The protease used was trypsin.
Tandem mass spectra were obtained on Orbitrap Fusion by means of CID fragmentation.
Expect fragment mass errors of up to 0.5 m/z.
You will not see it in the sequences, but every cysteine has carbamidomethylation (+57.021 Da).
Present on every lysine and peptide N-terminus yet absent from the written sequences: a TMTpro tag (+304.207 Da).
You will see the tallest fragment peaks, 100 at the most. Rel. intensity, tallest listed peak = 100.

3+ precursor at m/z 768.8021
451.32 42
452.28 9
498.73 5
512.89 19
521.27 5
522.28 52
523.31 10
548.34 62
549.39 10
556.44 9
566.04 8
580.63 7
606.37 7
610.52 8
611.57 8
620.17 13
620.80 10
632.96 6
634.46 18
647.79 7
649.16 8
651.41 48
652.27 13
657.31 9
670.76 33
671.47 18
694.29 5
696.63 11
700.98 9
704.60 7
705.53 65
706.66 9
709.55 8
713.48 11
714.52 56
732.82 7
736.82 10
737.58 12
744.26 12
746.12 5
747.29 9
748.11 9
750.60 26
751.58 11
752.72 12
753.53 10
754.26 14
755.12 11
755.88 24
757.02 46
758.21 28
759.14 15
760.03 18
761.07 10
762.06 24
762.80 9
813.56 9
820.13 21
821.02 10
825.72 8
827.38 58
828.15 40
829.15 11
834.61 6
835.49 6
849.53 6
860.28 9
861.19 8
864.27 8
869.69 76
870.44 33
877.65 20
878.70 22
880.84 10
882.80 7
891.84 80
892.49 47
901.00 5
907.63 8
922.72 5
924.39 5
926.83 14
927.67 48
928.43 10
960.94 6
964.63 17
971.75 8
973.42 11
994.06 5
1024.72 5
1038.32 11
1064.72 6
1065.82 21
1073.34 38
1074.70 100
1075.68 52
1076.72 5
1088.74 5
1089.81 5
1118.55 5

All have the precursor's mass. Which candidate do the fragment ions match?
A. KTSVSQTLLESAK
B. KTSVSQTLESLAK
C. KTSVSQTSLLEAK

It is C, KTSVSQTSLLEAK.

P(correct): 0.99
Labelled peaks: 451.32 (y1+); 452.28 (y1+ isotope); 512.89 (b4++); 522.28 (y2+); 523.31 (y2+ isotope); 556.44 (b5++); 651.41 (y3+); 652.27 (y3+ isotope); 670.76 (b7++); 709.55 (a1+); 714.52 (b8++); 737.58 (b1+); 827.38 (b10++); 877.65 (y5+); 891.84 (b11++); 907.63 (b3-H2O+); 927.67 (b12++); 964.63 (y6+); 1024.72 (b4+)